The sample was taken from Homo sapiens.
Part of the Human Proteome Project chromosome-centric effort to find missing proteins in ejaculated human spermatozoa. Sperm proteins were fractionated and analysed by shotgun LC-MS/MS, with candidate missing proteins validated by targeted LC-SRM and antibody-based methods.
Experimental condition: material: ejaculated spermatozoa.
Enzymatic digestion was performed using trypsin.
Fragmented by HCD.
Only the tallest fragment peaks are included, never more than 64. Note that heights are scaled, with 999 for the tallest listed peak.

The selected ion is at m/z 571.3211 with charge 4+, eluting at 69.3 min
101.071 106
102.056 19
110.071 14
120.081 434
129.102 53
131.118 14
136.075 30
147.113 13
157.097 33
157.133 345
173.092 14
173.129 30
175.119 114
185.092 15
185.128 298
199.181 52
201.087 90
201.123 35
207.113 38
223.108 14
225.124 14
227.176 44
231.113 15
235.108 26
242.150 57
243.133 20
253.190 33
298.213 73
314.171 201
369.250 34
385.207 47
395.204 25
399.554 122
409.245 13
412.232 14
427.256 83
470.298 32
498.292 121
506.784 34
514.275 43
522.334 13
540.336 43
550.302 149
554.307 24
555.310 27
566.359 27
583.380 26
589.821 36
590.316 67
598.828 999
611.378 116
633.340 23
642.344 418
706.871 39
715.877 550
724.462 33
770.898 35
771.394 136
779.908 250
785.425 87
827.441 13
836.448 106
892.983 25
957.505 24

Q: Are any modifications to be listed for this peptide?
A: No.

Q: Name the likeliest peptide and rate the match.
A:
1. ALIAELLQFSPSARPSAGQVAR | firm, 99%

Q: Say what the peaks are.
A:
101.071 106 Q immonium
102.056 19 E immonium
110.071 14 ?
120.081 434 F immonium
129.102 53 ?
131.118 14 ?
136.075 30 ?
147.113 13 ?
157.097 33 int SP-CO
157.133 345 a2
173.092 14 int AE-CO
173.129 30 ?
175.119 114 y1
185.092 15 int SP
185.128 298 b2
199.181 52 int LI-CO
201.087 90 int AE
201.123 35 ?
207.113 38 int FS-CO
223.108 14 ?
225.124 14 int EL-H2O
227.176 44 int LI
231.113 15 ?
235.108 26 int FS
242.150 57 int LQ
243.133 20 int EL
253.190 33 ?
298.213 73 b3
314.171 201 int IAE
369.250 34 b4
385.207 47 ?
395.204 25 ?
399.554 122 y12^3
409.245 13 ?
412.232 14 int PSAR
427.256 83 int LIAE
470.298 32 a5
498.292 121 b5
506.784 34 y10^2
514.275 43 ?
522.334 13 ?
540.336 43 ?
550.302 149 y11^2
554.307 24 ?
555.310 27 ?
566.359 27 ?
583.380 26 a6
589.821 36 y12-H2O^2
590.316 67 y12-NH3^2
598.828 999 y12^2
611.378 116 b6
633.340 23 y13-H2O^2
642.344 418 y13^2
706.871 39 y14-H2O^2
715.877 550 y14^2
724.462 33 b7
770.898 35 y15-H2O^2
771.394 136 y15-NH3^2
779.908 250 y15^2
785.425 87 y8
827.441 13 y16-H2O^2
836.448 106 y16^2
892.983 25 y17^2
957.505 24 y18^2